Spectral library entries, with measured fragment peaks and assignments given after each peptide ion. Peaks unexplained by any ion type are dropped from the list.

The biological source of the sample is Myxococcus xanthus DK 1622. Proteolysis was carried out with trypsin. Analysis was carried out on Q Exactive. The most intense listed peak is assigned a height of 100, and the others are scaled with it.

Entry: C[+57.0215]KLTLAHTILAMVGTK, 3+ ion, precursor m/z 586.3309
129.102 -> 100 (y1-18)
130.086 -> 20 (y1-17)
133.043 -> 18 (a1)
147.113 -> 24 (y1)
187.144 -> 17 (int(LT-28))
197.128 -> 12 (int(LT-18))
215.139 -> 22 (int(LT))
239.113 -> 10 (int(HT))
248.160 -> 12 (y2)
271.122 -> 20 (b2-18)
272.105 -> 21 (b2-17)
289.133 -> 30 (b2)
305.182 -> 27 (y3)
402.217 -> 12 (b3)
404.254 -> 14 (y4)
412.727 -> 17 (b7^2+)
454.246 -> 16 (b8-18^2+)
463.248 -> 16 (b8^2+)
526.799 -> 18 (y10-18^2+)
535.290 -> 11 (y5)
535.804 -> 9 (y10^2+)
536.309 -> 10 (y10^2+ isotope)
580.332 -> 13 (prec-18^3+)
606.328 -> 20 (y6)
611.853 -> 11 (b11^2+)
619.359 -> 9 (y12-17^2+)
669.378 -> 15 (b6-18)
687.386 -> 18 (b6)
719.415 -> 31 (y7)
725.930 -> 14 (y14-18^2+)
734.938 -> 16 (y14^2+)
832.499 -> 23 (y8)
933.546 -> 32 (y9)
1070.607 -> 9 (y10)
Confidence: 0.99